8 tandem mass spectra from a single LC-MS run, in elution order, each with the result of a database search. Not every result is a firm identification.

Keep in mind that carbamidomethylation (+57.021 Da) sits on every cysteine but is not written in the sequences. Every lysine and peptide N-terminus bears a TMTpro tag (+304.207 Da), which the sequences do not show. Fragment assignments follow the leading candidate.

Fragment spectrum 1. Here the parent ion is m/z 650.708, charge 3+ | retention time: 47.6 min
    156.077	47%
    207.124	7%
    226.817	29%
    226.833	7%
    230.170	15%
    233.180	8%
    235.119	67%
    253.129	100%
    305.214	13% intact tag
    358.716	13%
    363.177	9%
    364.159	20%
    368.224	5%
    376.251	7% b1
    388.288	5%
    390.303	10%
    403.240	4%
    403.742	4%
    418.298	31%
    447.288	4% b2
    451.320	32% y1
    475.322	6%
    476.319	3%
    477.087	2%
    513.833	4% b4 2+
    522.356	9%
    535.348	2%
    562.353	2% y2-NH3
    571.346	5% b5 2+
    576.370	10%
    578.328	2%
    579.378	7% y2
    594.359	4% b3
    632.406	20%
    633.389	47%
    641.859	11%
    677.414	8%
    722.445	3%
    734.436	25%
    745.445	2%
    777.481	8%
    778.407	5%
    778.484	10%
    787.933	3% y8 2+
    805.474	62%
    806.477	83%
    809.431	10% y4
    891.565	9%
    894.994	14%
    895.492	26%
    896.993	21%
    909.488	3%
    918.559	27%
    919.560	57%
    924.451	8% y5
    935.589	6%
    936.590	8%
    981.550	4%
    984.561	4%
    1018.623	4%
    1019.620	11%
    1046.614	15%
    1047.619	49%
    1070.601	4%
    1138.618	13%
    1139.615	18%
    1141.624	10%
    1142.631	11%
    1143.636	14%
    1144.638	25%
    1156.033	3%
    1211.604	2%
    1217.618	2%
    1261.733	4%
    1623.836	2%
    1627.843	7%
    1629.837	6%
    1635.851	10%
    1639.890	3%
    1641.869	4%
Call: AAFKN[+0.9840]DDQK
P(correct): 90%
Other possibilities: -
Order not shown by the fragments: none

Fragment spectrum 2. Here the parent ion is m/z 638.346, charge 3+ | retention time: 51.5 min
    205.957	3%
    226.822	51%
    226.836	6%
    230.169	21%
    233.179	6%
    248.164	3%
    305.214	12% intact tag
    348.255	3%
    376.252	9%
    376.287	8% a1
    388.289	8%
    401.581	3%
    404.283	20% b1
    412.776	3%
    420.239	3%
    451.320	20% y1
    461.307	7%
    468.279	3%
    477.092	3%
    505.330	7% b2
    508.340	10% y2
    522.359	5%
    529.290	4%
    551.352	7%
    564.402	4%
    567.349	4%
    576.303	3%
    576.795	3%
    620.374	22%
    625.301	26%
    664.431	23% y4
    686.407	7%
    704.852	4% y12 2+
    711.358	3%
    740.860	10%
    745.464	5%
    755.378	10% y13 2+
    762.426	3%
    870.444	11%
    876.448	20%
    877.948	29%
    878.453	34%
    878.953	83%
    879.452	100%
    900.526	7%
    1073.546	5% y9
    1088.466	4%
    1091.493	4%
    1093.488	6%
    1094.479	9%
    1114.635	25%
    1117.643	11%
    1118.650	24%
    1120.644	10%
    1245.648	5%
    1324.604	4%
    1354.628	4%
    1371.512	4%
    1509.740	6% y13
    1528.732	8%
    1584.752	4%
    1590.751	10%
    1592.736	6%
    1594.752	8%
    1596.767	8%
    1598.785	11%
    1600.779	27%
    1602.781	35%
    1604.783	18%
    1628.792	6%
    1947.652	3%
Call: VTYTAGGSADGVGK with a sodium ion in place of a proton (+21.982 Da); the site is not settled
P(correct): 40%
Other possibilities: -

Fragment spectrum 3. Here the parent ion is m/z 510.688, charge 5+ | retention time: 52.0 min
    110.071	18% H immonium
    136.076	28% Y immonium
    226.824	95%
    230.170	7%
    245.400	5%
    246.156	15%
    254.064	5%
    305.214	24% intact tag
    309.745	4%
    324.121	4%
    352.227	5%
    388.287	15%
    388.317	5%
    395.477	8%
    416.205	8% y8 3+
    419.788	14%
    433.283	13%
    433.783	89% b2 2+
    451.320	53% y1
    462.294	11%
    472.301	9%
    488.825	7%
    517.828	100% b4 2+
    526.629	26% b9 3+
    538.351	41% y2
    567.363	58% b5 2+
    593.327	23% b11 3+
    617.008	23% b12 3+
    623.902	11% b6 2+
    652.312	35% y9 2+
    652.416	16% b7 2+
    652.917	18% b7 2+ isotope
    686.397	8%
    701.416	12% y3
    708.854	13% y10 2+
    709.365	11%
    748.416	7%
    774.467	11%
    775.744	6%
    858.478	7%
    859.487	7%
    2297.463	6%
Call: EKPAVLGHDEAAYSK plus a sodium ion in place of a proton (+21.982 Da), site not determined
P(correct): 90%
Other possibilities: -

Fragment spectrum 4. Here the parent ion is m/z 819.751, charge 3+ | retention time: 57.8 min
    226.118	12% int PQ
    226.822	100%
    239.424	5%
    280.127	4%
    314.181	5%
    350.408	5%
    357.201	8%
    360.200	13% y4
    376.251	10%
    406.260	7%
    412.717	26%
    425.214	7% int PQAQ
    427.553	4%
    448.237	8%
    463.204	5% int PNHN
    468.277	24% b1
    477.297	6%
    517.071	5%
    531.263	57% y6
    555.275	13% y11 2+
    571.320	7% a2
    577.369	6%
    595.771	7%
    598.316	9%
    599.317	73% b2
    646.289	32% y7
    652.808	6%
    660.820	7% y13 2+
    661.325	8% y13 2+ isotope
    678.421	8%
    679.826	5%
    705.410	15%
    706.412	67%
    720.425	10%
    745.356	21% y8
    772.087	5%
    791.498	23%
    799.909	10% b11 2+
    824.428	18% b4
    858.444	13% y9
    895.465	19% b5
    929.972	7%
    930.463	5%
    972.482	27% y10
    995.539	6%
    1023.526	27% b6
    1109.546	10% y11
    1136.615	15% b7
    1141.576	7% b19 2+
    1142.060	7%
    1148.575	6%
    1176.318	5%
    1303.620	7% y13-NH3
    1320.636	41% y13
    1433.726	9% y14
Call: YMPQAQLPNHNIVN[+0.9840]GNGAGR with an M+1 precursor
P(correct): 80%
Other possibilities: -

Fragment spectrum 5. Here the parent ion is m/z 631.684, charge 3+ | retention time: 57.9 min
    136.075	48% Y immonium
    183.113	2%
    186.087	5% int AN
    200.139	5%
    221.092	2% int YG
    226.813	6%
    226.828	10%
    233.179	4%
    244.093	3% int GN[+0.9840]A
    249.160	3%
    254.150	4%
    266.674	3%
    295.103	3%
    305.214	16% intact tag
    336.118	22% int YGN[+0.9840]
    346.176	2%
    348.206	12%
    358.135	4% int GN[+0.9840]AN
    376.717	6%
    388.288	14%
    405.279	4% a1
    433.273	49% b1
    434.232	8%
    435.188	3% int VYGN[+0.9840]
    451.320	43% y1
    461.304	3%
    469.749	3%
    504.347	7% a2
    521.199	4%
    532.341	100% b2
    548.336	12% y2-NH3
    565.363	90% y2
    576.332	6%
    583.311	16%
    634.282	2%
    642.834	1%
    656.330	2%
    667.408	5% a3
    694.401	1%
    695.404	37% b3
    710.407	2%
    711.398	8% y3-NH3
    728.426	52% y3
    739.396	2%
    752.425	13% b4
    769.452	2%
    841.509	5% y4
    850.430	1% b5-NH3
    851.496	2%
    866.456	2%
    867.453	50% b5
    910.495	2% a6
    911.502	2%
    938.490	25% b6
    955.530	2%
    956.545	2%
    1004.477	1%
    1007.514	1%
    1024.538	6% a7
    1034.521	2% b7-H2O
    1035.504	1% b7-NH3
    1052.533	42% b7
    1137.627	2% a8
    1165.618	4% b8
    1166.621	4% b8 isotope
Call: QVYGN[+0.9840]ANLYNK
P(correct): 99%
Other possibilities: -
Order not shown by the fragments: none

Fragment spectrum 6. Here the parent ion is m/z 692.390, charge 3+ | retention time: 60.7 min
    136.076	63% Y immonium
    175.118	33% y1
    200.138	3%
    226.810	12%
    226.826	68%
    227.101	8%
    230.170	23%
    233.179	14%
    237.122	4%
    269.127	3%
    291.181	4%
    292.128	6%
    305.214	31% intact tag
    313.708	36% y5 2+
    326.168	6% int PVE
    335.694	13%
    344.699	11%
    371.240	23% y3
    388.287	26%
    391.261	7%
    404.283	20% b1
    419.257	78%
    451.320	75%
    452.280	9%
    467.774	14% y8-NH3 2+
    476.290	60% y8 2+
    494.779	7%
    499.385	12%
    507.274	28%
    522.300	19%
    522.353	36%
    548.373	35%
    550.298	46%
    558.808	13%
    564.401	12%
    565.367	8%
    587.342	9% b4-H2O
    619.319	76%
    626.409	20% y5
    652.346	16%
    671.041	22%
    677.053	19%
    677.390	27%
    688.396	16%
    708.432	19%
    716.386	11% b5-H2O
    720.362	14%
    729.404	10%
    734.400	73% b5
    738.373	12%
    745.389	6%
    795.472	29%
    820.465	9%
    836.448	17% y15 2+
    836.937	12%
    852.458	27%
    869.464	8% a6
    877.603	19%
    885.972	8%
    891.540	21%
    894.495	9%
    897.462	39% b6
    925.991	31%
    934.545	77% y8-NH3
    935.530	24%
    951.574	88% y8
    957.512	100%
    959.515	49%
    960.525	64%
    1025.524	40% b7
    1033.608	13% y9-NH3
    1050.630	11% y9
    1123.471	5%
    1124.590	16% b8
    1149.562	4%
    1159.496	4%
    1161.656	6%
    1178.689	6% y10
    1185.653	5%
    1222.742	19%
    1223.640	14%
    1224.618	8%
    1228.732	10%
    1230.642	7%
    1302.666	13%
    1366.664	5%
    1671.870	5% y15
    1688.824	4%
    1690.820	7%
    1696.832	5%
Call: VGGST[+27.9949]YQVPVEVRPVR
P(correct): 75%
Other possibilities: VGGS[+27.9949]TYQVPVEVRPVR 15%

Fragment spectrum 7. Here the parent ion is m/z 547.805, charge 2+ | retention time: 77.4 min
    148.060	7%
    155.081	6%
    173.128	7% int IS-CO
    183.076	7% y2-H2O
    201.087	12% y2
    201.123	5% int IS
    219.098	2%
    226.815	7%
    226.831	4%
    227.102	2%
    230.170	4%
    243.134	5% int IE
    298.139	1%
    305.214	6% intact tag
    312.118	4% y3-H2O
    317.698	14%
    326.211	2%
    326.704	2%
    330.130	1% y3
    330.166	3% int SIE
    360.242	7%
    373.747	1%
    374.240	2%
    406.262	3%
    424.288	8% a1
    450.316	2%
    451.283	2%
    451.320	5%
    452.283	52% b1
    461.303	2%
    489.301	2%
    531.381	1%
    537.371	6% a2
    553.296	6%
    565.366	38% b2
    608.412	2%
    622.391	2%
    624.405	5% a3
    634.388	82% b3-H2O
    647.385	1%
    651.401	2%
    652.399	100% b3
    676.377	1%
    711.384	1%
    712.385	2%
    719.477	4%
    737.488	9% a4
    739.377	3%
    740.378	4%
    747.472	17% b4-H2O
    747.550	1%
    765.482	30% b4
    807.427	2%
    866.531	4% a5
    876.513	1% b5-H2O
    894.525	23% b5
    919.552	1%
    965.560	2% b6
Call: FISIEAE[-18.0106]
P(correct): 85%
Other possibilities: -
Order not shown by the fragments: none

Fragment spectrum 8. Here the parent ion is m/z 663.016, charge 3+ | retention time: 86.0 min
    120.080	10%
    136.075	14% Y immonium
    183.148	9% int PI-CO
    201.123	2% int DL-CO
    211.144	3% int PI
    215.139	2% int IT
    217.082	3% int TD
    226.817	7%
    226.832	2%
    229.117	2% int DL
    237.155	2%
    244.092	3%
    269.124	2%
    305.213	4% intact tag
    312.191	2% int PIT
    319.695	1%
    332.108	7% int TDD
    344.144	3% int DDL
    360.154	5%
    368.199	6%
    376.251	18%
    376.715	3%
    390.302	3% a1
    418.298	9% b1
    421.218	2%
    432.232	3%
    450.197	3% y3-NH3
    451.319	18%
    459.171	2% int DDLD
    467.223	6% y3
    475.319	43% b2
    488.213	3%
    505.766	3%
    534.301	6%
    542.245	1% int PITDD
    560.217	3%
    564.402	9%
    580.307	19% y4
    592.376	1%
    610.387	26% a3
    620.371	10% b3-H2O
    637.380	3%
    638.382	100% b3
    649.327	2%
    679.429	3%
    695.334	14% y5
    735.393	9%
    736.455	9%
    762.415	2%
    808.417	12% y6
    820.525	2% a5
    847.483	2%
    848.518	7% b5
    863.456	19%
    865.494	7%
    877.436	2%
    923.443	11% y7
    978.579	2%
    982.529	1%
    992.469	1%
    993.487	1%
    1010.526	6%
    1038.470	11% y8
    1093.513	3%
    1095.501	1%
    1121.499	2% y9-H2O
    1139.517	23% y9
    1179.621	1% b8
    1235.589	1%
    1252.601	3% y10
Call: LGYPITDDLDIYT[+27.9949]R
P(correct): 85%
Other possibilities: -
Order not shown by the fragments: Y12-R14

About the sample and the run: The proteins were cleaved with trypsin. Acquired on Orbitrap Fusion Lumos.